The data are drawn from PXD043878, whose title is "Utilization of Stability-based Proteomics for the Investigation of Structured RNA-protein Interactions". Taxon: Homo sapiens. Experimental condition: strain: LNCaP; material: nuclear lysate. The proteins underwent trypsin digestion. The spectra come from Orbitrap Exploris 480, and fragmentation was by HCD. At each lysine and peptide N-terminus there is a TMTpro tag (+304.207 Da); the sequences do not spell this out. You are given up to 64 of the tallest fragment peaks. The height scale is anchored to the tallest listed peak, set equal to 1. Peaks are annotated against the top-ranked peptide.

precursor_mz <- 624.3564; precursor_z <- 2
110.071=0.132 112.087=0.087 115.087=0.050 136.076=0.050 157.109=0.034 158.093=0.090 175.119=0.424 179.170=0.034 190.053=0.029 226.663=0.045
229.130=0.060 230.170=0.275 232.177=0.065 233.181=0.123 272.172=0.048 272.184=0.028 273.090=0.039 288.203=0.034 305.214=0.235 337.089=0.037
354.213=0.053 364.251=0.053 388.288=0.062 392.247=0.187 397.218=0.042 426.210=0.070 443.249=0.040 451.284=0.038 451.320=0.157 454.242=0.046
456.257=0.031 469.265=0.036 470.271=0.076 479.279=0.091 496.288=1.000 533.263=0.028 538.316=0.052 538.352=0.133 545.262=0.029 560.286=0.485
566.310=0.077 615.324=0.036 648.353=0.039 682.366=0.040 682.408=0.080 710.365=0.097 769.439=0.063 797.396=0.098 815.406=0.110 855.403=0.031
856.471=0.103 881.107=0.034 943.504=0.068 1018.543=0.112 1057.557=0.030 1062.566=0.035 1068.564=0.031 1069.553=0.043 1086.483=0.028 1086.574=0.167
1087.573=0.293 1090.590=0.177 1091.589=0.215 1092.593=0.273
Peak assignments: whole tag at 305.214; a1 at 364.251; b1 at 392.247; a2 at 451.284; y1 at 451.320; b2 at 479.279; a3 at 538.316; y2 at 538.352; b3 at 566.310; a5 at 682.366; y4 at 682.408; b5 at 710.365; y5 at 769.439; b6 at 797.396; y6 at 856.471
Best candidate: SSSGSSK
Chance of being right: 0.98
Modifications: only the fixed ones | Chemical formula: C39[13C]14H92N10[15N]4O19 | Mass error: -2.5 ppm | Share of listed intensity explained: 22% | Cleavages seen: 5 of 6 | Order not fixed by the main ion series: G4-S5